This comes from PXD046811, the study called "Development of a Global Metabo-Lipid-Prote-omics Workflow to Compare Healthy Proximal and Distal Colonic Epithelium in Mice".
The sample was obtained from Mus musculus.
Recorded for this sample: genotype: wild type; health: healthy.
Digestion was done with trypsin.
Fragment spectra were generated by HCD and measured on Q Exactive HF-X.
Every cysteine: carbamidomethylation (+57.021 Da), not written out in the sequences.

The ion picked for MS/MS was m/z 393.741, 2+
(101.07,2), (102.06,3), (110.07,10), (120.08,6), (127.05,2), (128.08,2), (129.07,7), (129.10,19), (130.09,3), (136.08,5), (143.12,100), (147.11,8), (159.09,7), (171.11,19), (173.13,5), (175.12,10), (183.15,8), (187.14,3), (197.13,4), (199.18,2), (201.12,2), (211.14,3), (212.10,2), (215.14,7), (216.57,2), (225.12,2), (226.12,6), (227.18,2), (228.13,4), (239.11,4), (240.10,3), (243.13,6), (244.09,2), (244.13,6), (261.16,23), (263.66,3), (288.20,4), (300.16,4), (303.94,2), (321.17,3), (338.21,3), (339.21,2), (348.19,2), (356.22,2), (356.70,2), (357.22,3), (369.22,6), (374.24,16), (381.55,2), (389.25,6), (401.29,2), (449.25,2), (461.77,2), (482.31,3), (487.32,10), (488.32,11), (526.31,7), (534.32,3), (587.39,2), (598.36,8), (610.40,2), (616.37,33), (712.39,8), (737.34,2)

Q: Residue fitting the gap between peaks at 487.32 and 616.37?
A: The gap amounts to 129.05; the matching residue is glutamate (E) at residue mass 129.04.

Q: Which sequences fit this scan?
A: GIEILNK (confidence 99%)

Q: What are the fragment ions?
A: y(1) 147.11, y(2) 261.16, y(3) 374.24, y(4) 487.32, y(5) 616.37, b(2) 171.11, b(3) 300.16, y(1)-H2O 129.10, y(1)-NH3 130.09, y(2)-NH3 244.13, y(3)-NH3 357.22, y(5)-H2O 598.36, a(2) 143.12, internal-IL-CO 199.18, internal-IE-CO 215.14, internal-IE-H2O 225.12, internal-IL 227.18, internal-LN 228.13, internal-IE 243.13, internal-IEI-H2O 338.21, internal-IEI 356.22, imm. E 102.06

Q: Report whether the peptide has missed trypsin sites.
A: None.

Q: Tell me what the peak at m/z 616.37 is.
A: m/z 616.37 is assigned as y(5), that is, the last 5 residues (EILNK), charge 1+.

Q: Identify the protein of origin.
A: Inter-alpha-trypsin inhibitor heavy chain H1 (Itih1, Q61702), residues 374 to 380.

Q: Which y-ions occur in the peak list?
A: y1, y2, y3, y4 and y5.